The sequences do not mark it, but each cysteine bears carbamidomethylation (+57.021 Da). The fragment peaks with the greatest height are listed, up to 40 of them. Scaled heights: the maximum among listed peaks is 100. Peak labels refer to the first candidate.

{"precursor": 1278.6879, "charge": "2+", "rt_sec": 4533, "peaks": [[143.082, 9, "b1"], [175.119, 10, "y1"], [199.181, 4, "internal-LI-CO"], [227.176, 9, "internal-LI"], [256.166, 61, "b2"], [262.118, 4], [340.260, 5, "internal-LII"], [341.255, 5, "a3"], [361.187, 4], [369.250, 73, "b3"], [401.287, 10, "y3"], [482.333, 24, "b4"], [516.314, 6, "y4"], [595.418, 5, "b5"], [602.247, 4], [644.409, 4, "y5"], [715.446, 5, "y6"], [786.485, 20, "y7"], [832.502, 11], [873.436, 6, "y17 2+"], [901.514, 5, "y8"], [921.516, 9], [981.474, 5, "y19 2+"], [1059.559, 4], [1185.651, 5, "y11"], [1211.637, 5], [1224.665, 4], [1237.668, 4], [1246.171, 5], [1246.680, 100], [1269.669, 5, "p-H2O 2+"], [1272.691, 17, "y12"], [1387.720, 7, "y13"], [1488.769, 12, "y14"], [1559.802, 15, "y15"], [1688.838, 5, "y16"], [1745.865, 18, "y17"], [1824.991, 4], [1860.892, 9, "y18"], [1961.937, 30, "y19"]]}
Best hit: (+43.01)-VLIIITDGEATDSGNIDAAKDIIR
Confidence in the match: strong, 90%
Next best: nothing close
Theoretical neutral mass: 2555.3443 Da
Mass error: +6.6 ppm
Intensity explained: 71%
Bond coverage: 20 of 23
Protein match: Integrin alpha-L (ITGAL, P20701)
Neutral mass: 2555.361 Da
Residues the ladder does not order: G14-I16

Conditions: Origin (species): Homo sapiens. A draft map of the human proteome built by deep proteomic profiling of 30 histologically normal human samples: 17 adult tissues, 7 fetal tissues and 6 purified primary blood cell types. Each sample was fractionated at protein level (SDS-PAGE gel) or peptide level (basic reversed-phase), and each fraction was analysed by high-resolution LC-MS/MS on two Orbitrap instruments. Conditions of this sample: clinical group: histologically normal; time: adult; material: natural killer cells; extract: basic reversed-phase peptide fractionation; method: basic reversed-phase fractionation, LTQ Orbitrap Elite; fraction: 02. Digestion enzyme: trypsin. Fragmentation method: HCD.